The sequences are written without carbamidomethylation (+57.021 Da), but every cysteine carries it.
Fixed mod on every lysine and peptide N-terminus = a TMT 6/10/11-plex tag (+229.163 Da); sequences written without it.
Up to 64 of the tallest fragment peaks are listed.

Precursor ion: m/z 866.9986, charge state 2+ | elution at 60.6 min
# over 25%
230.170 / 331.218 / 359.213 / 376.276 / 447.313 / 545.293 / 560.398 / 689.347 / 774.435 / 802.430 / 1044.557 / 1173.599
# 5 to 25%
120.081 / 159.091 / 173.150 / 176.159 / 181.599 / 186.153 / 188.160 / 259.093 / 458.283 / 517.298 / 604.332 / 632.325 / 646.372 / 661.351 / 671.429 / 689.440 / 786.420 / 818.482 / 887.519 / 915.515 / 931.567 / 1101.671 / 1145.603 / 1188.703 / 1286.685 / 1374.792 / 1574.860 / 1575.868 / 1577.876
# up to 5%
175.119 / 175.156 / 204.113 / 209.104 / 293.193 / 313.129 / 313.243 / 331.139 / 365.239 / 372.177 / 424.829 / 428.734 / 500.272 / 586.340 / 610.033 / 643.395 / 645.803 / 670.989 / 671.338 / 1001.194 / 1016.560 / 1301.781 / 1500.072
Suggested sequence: EWSGLLEELAK, confident, 99%
PTMs: only the fixed ones
Formula: C74[13C]8H131N15[15N]2O23
Source protein: ATP-dependent 6-phosphofructokinase, platelet type (Pfkp, P47860)
Residues: 140-150
Neutral mass: 1731.983 Da
Identified fragments:
m/z 159.091: immonium W
m/z 230.170: intact tag
m/z 259.093: EE internal
m/z 313.129: WSG-H2O internal
m/z 331.139: WSG internal
m/z 331.218: a1
m/z 359.213: b1
m/z 372.177: LEE internal
m/z 376.276: y1
m/z 447.313: y2
m/z 517.298: a2
m/z 545.293: b2
m/z 560.398: y3
m/z 586.340: y9-NH3^2
m/z 604.332: a3
m/z 632.325: b3
m/z 661.351: a4
m/z 671.338: b4-H2O
m/z 671.429: y4-H2O
m/z 689.347: b4
m/z 689.440: y4
m/z 774.435: a5
m/z 802.430: b5
m/z 818.482: y5
m/z 887.519: a6
m/z 915.515: b6
m/z 931.567: y6
m/z 1016.560: a7
m/z 1044.557: b7
m/z 1101.671: y8
m/z 1145.603: a8
m/z 1173.599: b8
m/z 1188.703: y9
m/z 1286.685: b9
m/z 1374.792: y10

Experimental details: This one is from Rattus norvegicus. Experimental condition: material: whole brain. The peptides come from proteins digested with trypsin. Mass spectrometer: Orbitrap Fusion. Fragmentation method: HCD.